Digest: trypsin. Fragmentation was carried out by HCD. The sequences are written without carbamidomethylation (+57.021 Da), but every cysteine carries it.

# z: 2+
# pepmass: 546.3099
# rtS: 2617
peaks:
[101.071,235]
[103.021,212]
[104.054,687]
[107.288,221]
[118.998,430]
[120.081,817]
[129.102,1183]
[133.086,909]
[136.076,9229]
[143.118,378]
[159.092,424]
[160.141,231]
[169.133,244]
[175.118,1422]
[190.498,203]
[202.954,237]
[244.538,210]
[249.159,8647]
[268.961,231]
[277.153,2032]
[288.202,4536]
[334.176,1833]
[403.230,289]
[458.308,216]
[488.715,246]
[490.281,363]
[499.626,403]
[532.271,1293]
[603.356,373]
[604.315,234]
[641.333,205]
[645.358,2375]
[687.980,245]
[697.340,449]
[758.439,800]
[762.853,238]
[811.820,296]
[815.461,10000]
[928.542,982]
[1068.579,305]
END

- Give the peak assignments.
  136.076 = Y immonium, 175.118 = y1, 249.159 = a2, 277.153 = b2, 288.202 = y2, 334.176 = b3, 403.230 = y3, 532.271 = y4, 645.358 = y5, 758.439 = y6, 815.461 = y7, 928.542 = y8

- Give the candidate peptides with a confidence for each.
  YLGLLEN[+0.9840]LR (high)